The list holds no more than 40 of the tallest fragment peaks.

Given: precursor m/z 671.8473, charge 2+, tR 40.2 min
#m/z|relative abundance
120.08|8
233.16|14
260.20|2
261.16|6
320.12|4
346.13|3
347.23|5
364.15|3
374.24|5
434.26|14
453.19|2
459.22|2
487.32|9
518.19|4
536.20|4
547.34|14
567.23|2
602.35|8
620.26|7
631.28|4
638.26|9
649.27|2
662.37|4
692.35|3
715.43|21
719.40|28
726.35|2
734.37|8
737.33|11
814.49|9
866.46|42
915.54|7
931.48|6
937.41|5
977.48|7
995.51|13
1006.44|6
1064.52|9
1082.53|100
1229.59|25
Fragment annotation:
120.08: imm(F)
233.16: a2
260.20: y2
261.16: b2
320.12: internal-FGD
347.23: y3
364.15: internal-FSE
434.26: y4
459.22: b4-18
547.34: y5
662.37: y6
719.40: y7
866.46: y8
977.48: y9-18
995.51: y9
1064.52: y10-18
1082.53: y10
1229.59: y11
Candidates:
1. IFSEFGDISSLK: firm, 99%
PTMs: none
Elemental formula: C62H95N13O20
Monoisotopic mass: 1341.6816 Da
Matched intensity: 69%
Cleavages seen: 10 of 11
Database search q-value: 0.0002
Neutral mass: 1341.680 Da
Order taken from the database: L11-K12

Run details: Organism: Polytomella sp. SAG 198.80. Sample details: strain: SAG 198.80; material: cells; medium: HBP medium with butyrate (1 gC/L); time: exponential growth phase. The digestion used trypsin. Analysis was carried out on Q Exactive HF.